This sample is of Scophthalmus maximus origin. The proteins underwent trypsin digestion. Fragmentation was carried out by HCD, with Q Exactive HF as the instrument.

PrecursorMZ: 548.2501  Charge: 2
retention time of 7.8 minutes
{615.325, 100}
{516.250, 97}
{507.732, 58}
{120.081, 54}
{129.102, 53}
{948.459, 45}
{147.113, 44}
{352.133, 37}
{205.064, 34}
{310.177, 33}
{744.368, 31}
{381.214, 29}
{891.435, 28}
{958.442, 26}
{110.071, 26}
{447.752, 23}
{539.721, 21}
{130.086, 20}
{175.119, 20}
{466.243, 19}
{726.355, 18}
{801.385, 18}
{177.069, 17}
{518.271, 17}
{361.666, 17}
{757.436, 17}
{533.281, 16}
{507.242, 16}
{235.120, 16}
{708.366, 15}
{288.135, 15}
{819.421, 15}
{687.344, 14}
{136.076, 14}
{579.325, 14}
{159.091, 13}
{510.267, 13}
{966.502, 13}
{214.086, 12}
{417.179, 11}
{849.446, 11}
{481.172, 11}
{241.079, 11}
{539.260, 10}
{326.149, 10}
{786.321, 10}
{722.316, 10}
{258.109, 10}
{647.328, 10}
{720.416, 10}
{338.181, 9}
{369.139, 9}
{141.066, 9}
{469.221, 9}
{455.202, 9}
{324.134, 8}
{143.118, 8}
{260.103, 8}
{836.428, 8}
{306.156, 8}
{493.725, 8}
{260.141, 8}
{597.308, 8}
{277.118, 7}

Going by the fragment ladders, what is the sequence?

The neutral mass calculated from the precursor m/z 548.2501 and charge 2+ is 1094.486 Da.

From the C-terminus, the y series, with water plus one proton (19.018) as its origin:
y1 147.113: +128.095 = K
y2 310.177: +163.064 = Y
y3 381.214: +71.037 = A
y4 518.271: +137.057 = H
y5 615.325: +97.054 = P
y6 744.368: +129.043 = E
y7 891.435: +147.067 = F
y8 948.459: +57.024 = G
Last y ion to MH+: 147.03 = M(+15.99)

Reading the b ions from the N-terminus, with a proton (1.007) as the start:
b2 205.064: +204.057 = possibly G + M(+15.99) (order not shown)
b3 352.133: +147.069 = F
b4 481.172: +129.039 = E
b? 786.321: +305.149 = unidentified residues
From the last b ion to the whole peptide (MH+, less water): 291.16 = possibly K + Y (order not shown)

Spectrum assigned to M[Oxidation]GFEPHAYK (calc. 1094.486 Da).

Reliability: 99%
What each peak is:
ion	m/z
immonium H	110.071
immonium F	120.081
y1-H2O	129.102
y1-NH3	130.086
immonium Y	136.076
b2-CH4SO	141.066
y1	147.113
a2	177.069
b2	205.064
internal-PH	235.120
internal-FE	277.118
b3-CH4SO	288.135
internal-PHA	306.156
y2	310.177
a3	324.134
b3	352.133
y3	381.214
b4-CH4SO	417.179
internal-PHAY	469.221
b4	481.172
precursor-CH4SO++	516.250
y4	518.271
y5	615.325
y6-H2O	726.355
y6	744.368
b7	786.321
y7	891.435
y8	948.459